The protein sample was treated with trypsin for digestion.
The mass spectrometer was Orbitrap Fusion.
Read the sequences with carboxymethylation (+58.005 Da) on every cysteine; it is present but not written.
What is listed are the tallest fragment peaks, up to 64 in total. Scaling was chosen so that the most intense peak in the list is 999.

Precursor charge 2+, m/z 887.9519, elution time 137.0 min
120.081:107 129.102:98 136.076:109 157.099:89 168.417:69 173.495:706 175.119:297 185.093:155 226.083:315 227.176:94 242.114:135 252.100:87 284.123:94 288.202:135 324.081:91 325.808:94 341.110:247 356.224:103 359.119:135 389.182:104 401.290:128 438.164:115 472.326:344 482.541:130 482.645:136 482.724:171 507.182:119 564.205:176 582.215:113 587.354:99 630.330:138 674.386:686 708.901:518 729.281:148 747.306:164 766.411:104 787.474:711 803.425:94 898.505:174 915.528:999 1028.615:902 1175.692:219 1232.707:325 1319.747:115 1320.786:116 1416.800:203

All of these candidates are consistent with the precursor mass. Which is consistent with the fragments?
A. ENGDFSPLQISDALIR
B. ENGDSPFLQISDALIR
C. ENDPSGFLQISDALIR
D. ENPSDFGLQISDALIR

Option: C; peptide: ENDPSGFLQISDALIR. Looking at matched b and y ions, we get 11 for A, 12 for B, 17 for C and 12 for D.

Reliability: 99%
Assigned peaks: 120.081 [immonium F] | 157.099 [internal PS-CO] | 175.119 [y1] | 185.093 [internal PS] | 226.083 [b2-H2O] | 227.176 [internal LI] | 242.114 [internal PSG] | 288.202 [y2] | 341.110 [b3-H2O] | 359.119 [b3] | 389.182 [internal PSGF] | 401.290 [y3] | 438.164 [b4-H2O] | 472.326 [y4] | 582.215 [b6-H2O] | 587.354 [y5] | 630.330 [internal PSGFLQ] | 674.386 [y6] | 708.901 [y13++] | 729.281 [b7-H2O] | 747.306 [b7] | 766.411 [y14++] | 787.474 [y7] | 898.505 [y8-NH3] | 915.528 [y8] | 1028.615 [y9] | 1175.692 [y10] | 1232.707 [y11] | 1319.747 [y12] | 1416.800 [y13]